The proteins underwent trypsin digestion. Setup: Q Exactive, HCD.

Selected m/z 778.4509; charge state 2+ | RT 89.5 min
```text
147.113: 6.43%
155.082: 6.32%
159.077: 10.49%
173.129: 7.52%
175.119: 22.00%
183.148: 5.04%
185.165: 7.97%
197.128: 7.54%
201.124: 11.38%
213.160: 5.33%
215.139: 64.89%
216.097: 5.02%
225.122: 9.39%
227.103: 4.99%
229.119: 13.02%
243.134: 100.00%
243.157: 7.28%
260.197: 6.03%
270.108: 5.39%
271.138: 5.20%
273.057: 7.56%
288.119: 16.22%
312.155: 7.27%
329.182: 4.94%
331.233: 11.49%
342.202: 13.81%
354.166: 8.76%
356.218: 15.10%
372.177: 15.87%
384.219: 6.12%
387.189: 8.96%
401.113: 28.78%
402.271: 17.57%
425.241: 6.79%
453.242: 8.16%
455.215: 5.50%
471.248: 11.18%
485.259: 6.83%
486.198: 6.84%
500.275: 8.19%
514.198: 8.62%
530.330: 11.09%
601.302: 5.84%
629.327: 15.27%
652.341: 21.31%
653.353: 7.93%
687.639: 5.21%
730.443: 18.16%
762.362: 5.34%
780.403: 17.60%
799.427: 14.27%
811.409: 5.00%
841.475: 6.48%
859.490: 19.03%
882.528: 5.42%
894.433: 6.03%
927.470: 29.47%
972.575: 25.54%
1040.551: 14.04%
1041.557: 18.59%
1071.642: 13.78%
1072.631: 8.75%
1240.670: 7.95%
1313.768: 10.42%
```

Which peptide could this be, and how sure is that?
IELEVLESLQAALK
Probability correct: 99%

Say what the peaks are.
243.134 -> b2, 215.139 -> a2, 972.575 -> y9, 859.490 -> y8, 730.443 -> y7, 402.271 -> y4, 372.177 -> ELE internal, 356.218 -> b3, 342.202 -> LEV internal, 1071.642 -> y10, 229.119 -> EV internal, 331.233 -> y3, 201.124 -> SL internal, 471.248 -> ELEV internal, 530.330 -> y5, 1313.768 -> y12, 225.122 -> b2-H2O, 354.166 -> ELE-H2O internal, 185.165 -> VL-CO internal, 173.129 -> SL-CO internal, 485.259 -> b4, 841.475 -> y8-H2O, 147.113 -> y1, 260.197 -> y2, 213.160 -> VL internal, 271.138 -> QAA internal, 329.182 -> SLQ internal
Another precursor seems to contribute: TGEVLFDTSAASLIFQSQYVR (3+), giving 159.077 -> b2, 175.119 -> y1, 288.119 -> b3, 387.189 -> b4, 500.275 -> b5, 652.341 -> y5, 762.362 -> b7, 780.403 -> y6, 927.470 -> y7, 1040.551 -> y8, 1240.670 -> y10